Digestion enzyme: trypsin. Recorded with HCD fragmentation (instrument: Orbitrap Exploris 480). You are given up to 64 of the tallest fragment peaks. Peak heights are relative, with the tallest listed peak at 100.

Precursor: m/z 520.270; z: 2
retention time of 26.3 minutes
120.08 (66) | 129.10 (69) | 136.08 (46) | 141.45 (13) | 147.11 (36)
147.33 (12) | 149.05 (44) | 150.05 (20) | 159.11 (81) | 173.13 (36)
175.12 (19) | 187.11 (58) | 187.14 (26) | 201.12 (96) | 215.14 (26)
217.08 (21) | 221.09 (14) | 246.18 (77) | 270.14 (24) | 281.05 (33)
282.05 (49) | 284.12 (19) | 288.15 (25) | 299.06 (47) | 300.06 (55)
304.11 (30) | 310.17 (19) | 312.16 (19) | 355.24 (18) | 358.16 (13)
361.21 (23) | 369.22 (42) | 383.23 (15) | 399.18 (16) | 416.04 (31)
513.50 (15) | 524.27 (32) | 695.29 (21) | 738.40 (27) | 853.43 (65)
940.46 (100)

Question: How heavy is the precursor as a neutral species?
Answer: It comes to 1038.525 Da, via (m/z − 1.00728) × 2.

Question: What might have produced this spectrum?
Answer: VSDTLYDVK 0.99

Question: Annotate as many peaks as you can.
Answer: 129.10 = y1-18 | 136.08 = imm Y | 147.11 = y1 | 159.11 = a2 | 187.11 = b2 | 246.18 = y2 | 284.12 = b3-18 | 304.11 = int. SDT | 310.17 = y5-18^2 | 361.21 = y3 | 524.27 = y4 | 738.40 = y6 | 853.43 = y7 | 940.46 = y8

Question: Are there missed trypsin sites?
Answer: Zero.